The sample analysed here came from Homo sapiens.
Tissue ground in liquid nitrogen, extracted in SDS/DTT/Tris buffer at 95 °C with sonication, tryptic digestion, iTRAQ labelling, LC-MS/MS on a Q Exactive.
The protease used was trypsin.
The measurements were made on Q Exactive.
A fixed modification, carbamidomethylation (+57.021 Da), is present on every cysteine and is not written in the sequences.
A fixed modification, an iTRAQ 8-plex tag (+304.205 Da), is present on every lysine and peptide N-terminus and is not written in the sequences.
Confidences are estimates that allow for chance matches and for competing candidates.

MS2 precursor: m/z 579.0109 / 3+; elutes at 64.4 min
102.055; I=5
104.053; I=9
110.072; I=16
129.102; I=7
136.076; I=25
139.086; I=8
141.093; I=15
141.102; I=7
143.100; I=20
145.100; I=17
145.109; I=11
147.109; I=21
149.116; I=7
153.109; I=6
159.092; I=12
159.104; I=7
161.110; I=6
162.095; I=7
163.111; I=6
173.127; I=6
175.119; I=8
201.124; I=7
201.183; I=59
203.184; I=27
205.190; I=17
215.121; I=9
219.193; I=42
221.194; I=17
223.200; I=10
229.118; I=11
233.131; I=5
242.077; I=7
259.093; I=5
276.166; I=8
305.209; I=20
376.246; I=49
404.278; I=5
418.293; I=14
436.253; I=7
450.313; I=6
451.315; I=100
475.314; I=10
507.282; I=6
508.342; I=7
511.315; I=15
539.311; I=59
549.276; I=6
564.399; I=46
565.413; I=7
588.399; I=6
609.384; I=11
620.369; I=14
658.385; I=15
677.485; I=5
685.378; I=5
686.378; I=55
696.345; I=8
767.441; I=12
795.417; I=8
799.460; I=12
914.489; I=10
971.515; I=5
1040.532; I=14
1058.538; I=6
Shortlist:
1. AYFLDGSLLK | confident, 99%
Calculated monoisotopic mass: 1734.0177 Da
Matched intensity: 46%
Bond coverage: 9 of 9
Source protein: Spectrin alpha chain, erythrocytic 1 (SPTA1, P02549)
Location: 2178-2187
Measured neutral mass: 1734.011 Da
Order not shown by the fragments: none
Fragment ions: 451.315 [y1]; 539.311 [b2]; 686.378 [b3]; 376.246 [b1]; 564.399 [y2]; 136.076 [Y immonium]; 305.209 [intact tag]; 658.385 [a3]; 511.315 [a2]; 1040.532 [b7-H2O]; 799.460 [b4]; 229.118 [internal-LD]; 914.489 [b5]; 201.124 [internal-SL]; 173.127 [internal-SL-CO]; 1058.538 [b7]; 677.485 [y3]; 971.515 [b6]